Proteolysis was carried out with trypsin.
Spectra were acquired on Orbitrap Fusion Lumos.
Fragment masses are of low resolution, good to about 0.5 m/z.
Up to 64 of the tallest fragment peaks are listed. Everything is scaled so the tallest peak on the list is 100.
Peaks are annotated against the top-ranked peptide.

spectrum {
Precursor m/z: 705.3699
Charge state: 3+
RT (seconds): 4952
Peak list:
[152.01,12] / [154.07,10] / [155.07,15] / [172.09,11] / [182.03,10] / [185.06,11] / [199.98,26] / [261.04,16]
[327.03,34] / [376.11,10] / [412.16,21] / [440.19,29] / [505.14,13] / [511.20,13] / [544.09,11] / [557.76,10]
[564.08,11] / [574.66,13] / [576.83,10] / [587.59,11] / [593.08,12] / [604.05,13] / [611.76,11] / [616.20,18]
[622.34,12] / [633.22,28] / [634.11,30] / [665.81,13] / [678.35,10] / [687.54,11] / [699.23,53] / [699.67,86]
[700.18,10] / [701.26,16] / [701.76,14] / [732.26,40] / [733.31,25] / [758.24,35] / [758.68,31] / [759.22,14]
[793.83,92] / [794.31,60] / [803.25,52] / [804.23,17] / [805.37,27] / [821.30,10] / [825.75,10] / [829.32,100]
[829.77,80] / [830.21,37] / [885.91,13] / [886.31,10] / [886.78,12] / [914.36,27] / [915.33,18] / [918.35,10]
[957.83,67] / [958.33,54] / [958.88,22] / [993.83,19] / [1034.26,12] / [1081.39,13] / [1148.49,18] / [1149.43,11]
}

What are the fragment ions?
y6 (616.20), y11²⁺ (557.76), y12²⁺ (622.34), y13²⁺ (665.81), y14²⁺ (701.26), y15²⁺ (758.24), y16²⁺ (793.83), y17²⁺ (829.77), y18²⁺ (885.91), y19²⁺ (914.36), y20²⁺ (957.83), y21²⁺ (993.83), b2 (199.98), y4-H2O (412.16), b2-H2O (182.03), b4-NH3 (327.03), b5-NH3 (440.19), b6-NH3 (511.20), a2 (172.09), precursor-H2O³⁺ (699.67)

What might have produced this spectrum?
QASGLAANASETALRGGEVVGR (confident, 99%)

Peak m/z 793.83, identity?
m/z: 793.83 | Ion: y16²⁺ | Description: the last 16 residues (ANASETALRGGEVVGR), charge 2+